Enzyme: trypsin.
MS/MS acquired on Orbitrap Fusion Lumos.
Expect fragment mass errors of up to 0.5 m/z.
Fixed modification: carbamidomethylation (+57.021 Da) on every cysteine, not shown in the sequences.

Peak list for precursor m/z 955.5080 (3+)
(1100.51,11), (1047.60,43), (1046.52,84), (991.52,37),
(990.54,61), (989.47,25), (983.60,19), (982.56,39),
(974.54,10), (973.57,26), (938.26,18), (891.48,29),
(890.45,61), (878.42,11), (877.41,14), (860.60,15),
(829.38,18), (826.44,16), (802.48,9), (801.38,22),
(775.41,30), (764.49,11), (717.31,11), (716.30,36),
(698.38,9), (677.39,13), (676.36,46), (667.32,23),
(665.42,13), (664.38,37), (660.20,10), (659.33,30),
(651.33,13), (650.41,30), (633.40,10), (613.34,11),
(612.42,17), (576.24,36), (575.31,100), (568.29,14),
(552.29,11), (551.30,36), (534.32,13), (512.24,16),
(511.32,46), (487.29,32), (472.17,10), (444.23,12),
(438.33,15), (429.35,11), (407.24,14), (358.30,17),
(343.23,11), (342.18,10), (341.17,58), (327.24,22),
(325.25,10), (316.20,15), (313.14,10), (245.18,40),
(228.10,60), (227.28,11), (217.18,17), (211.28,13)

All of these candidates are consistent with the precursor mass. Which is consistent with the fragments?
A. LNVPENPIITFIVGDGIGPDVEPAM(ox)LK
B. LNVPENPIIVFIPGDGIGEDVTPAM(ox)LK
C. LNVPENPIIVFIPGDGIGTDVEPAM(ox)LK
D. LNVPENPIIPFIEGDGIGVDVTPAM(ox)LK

Choice D (LNVPENPIIPFIEGDGIGVDVTPAM(ox)LK).

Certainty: 99%
Fragment assignments: 228.10 b2; 327.24 b3; 407.24 y3; 575.31 y5; 576.24 y5 13C; 659.33 y6-NH3; 660.20 y6-NH3 13C; 667.32 b6; 676.36 y6; 677.39 y6 13C; 764.49 b7; 775.41 y7; 877.41 b8; 890.45 y8; 891.48 y8 13C; 989.47 y9; 990.54 b9; 991.52 b9 13C; 1046.52 y10; 1047.60 y10 13C